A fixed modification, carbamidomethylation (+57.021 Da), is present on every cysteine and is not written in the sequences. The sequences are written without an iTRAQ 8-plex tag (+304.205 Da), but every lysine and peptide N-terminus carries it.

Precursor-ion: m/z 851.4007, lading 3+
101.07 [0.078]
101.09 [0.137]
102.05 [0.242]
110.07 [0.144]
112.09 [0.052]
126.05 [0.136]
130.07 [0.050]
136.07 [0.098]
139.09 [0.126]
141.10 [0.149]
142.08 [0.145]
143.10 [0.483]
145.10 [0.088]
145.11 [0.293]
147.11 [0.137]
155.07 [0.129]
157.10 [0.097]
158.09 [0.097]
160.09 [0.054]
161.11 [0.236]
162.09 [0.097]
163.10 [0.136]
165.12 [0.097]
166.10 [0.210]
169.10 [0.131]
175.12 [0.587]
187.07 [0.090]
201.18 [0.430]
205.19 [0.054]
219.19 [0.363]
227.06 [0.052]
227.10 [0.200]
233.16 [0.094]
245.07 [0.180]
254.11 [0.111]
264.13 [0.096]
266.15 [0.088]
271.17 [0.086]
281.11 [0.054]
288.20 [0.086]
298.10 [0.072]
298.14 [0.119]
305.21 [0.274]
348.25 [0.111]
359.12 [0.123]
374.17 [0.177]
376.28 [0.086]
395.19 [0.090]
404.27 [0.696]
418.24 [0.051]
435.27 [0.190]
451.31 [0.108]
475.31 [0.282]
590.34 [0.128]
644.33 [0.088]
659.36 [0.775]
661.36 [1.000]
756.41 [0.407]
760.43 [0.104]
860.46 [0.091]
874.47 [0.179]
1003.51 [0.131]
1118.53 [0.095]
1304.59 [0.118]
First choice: VADS[+79.9663]PPPAEGEDENVPEFIR (0.99)
PTMs: phosphorylation on S4 | Elemental formula: C101[13C]7H167N27[15N]O41P | Theoretical neutral mass: 2551.1786 Da | Share of listed intensity explained: 61% | Bond coverage: 12 of 19 | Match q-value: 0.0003 | Protein match: GH10642p (hebe, Q7K568) | Residues: 131-150 | Protein's organism: Drosophila melanogaster | Observed mass: 2551.180 Da | Order taken from the database: S4-E9, G10-E11, P16-E17
Explained peaks:
y(1): 175.12
y(2): 288.20
y(3): 435.27
y(5): 661.36
y(6): 760.43
y(7): 874.47
y(8): 1003.51
y(9): 1118.53
y(11): 1304.59
b(1): 404.27
b(2): 475.31
b(3): 590.34
y(1)-NH3: 158.09
y(2)-NH3: 271.17
y(3)-NH3: 418.24
y(5)-NH3: 644.33
b(4)-H3PO4: 659.36
b(5)-H3PO4: 756.41
a(1): 376.28
int. PA-CO: 141.10
int. PA: 169.10
int. AD: 187.07
int. ED-H2O: 227.06
int. PE: 227.10
int. ED: 245.07
int. PPA: 266.15
int. PAE: 298.14
int. DEN: 359.12
int. PEF: 374.17
int. PPAE: 395.19
immonium E: 102.05
immonium R-NH3: 112.09
tag ion: 305.21

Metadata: The sample comes from Drosophila melanogaster. Experimental condition: material: male reproductive system (testis, accessory gland, ejaculatory duct, ejaculatory bulb); extract: TiO2 phosphopeptide enrichment; mixed conditions: Wolbachia wMel-infected and uninfected males, 3 replicates each. Digested with trypsin. Note that the data were acquired on Q Exactive HF with HCD fragmentation.